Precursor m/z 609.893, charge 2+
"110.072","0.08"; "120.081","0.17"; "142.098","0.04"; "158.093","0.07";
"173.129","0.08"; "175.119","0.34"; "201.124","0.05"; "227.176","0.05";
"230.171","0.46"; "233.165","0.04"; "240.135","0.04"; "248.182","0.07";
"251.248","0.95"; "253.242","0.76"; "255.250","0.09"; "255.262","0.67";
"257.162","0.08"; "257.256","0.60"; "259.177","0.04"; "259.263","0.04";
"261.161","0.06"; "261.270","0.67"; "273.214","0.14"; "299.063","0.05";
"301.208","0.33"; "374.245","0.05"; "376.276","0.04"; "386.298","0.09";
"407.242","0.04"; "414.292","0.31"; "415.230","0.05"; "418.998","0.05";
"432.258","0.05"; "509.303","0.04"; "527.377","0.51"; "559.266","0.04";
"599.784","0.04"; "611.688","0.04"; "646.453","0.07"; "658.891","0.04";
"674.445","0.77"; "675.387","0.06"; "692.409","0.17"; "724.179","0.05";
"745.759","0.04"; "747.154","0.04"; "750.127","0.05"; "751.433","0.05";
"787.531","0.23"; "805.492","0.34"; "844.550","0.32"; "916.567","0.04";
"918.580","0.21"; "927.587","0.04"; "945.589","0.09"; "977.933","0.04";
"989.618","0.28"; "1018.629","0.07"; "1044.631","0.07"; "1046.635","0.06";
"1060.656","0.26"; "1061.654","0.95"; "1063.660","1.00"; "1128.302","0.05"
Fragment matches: {"120.081": "Imm-F", "158.093": "y1-NH3", "175.119": "y1", "230.171": "intact tag", "257.162": "y2-NH3", "273.214": "a1", "301.208": "b1", "374.245": "int ILF", "386.298": "a2", "414.292": "b2", "415.230": "y4-NH3", "432.258": "y4", "527.377": "b3", "646.453": "a4", "674.445": "b4", "675.387": "y6-NH3", "692.409": "y6", "787.531": "b5", "805.492": "y7", "844.550": "b6", "918.580": "y8", "927.587": "b7-H2O"}
ID: (tmt)-AILFLGTVR
Match confidence: 99%
Could also be: none found
Calculated mass: 1217.7699 Da | Intensity explained: 38% | Protein: NADPH-dependent FMN reductase-like domain-containing protein (MGAL_10B064152, A0A8B6DJF1) | Position in protein: 26-34 | Taxon: Mytilus galloprovincialis | Observed mass: 1217.771 Da | Order taken from the database: T7-V8

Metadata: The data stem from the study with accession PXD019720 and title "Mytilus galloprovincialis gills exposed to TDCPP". The sample was prepared from Mytilus galloprovincialis. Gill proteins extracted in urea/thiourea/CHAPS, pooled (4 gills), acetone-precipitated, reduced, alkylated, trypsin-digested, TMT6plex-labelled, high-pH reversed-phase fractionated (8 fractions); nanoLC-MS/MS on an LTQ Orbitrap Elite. Cleaved with trypsin. Note that the instrument was LTQ Orbitrap Elite.